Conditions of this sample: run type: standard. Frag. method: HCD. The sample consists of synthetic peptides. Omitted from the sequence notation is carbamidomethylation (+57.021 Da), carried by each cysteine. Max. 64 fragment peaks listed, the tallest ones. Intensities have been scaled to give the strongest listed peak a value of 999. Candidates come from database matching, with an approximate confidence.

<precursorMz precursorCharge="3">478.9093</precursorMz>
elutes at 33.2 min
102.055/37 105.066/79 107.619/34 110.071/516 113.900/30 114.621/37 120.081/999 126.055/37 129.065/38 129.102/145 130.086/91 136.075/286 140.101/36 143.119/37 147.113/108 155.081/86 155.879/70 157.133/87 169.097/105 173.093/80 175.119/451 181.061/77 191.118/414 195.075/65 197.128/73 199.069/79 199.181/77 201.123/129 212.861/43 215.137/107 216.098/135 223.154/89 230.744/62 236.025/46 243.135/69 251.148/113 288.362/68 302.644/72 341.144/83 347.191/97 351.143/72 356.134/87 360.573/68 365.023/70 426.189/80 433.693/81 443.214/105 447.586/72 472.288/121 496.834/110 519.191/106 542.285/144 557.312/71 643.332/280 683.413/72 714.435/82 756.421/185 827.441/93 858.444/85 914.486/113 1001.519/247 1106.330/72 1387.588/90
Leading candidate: AFSQSSALTVHMR (prob. 0.99)
PTMs: none; Precursor mass error: -1.7 ppm; Share of listed intensity explained: 51%; Cleavages seen: 7 of 12; Measured neutral mass: 1433.706 Da; Residues the ladder does not order: A1-Q4, S6-A7, H11-M12
What each peak is:
102.055/37 [?] 105.066/79 [?] 107.619/34 [?] 110.071/516 [imm H] 113.900/30 [?] 114.621/37 [?] 120.081/999 [imm F] 126.055/37 [?] 129.065/38 [?] 129.102/145 [?] 130.086/91 [?] 136.075/286 [?] 140.101/36 [?] 143.119/37 [?] 147.113/108 [?] 155.081/86 [?] 155.879/70 [?] 157.133/87 [?] 169.097/105 [?] 173.093/80 [?] 175.119/451 [y1] 181.061/77 [?] 191.118/414 [a2] 195.075/65 [?] 197.128/73 [int. LT-18] 199.069/79 [?] 199.181/77 [?] 201.123/129 [int. TV] 212.861/43 [?] 215.137/107 [int. LT] 216.098/135 [int. SQ] 223.154/89 [?] 230.744/62 [?] 236.025/46 [?] 243.135/69 [?] 251.148/113 [?] 288.362/68 [?] 302.644/72 [?] 341.144/83 [?] 347.191/97 [?] 351.143/72 [?] 356.134/87 [?] 360.573/68 [?] 365.023/70 [?] 426.189/80 [y3-17] 433.693/81 [?] 443.214/105 [y3] 447.586/72 [?] 472.288/121 [?] 496.834/110 [?] 519.191/106 [?] 542.285/144 [y4] 557.312/71 [?] 643.332/280 [y5] 683.413/72 [?] 714.435/82 [?] 756.421/185 [y6] 827.441/93 [?] 858.444/85 [?] 914.486/113 [y8] 1001.519/247 [y9] 1106.330/72 [?] 1387.588/90 [?]